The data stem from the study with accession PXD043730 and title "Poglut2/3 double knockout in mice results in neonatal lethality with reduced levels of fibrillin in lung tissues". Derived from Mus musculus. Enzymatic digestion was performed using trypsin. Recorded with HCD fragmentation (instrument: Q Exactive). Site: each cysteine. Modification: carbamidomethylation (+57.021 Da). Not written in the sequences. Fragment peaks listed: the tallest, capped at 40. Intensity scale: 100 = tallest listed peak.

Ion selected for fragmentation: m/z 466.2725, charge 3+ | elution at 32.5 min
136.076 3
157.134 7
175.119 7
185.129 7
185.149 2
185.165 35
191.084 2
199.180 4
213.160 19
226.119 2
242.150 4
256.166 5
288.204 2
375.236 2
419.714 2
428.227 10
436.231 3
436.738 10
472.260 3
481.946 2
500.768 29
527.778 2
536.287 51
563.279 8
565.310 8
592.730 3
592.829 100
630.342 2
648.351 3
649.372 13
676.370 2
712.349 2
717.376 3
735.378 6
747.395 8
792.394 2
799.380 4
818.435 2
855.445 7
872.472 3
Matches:
#1 VLLAGAPQTSQRR (99%)
PTMs: none; Calculated mass: 1395.7946 Da; Mass error: +0.7 ppm; Matched intensity: 80%; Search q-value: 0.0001; Protein: Lysyl oxidase homolog 1 (Loxl1, P97873); Species: Mus musculus; Observed mass: 1395.796 Da; Residues whose order the peaks leave open: P7-R12
Peak annotations: [(157.134, "internal LA-CO"), (175.119, "y1"), (185.129, "internal LA"), (185.165, "a2"), (213.160, "b2"), (226.119, "internal PQ"), (242.150, "internal LAG"), (428.227, "y7-NH3++"), (436.738, "y7++"), (472.260, "y8++"), (500.768, "y9++"), (527.778, "y10-NH3++"), (536.287, "y10++"), (592.829, "y11++"), (649.372, "y12++"), (855.445, "y7-NH3"), (872.472, "y7")]